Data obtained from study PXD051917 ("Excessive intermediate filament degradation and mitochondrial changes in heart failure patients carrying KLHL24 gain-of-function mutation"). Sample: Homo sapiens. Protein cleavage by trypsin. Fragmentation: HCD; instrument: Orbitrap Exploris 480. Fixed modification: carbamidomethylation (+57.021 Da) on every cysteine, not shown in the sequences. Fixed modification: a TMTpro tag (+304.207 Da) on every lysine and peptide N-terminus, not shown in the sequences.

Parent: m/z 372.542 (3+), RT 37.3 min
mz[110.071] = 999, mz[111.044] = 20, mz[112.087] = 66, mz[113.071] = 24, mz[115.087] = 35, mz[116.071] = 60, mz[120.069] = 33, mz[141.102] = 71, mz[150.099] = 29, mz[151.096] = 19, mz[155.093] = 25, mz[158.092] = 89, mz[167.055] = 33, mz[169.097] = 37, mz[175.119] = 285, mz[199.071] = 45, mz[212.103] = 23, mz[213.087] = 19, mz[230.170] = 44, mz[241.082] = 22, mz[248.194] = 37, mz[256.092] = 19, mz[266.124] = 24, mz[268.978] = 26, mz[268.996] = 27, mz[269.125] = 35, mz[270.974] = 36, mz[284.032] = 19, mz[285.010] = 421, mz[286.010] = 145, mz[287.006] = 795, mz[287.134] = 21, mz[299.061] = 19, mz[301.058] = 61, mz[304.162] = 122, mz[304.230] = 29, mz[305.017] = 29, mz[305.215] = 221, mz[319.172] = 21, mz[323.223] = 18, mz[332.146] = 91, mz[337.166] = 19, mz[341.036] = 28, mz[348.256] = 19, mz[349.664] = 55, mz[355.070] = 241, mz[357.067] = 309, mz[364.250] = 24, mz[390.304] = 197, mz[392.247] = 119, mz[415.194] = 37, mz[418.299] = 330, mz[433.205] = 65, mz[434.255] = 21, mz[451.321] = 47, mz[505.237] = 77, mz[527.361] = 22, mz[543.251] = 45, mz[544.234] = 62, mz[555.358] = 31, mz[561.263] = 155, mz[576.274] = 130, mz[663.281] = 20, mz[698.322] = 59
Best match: IHADAER
Confidence: favoured
Assignments: y1 = 175.119, y2 = 304.162, y5 = 561.263, y6 = 698.322, y6^2+ = 349.664, b1 = 418.299, b2 = 555.358, y1-17 = 158.092, y2-17 = 287.134, y5-18 = 543.251, y5-17 = 544.234, a1 = 390.304, a2 = 527.361, H immonium = 110.071, R-17 immonium = 112.087, intact tag = 305.215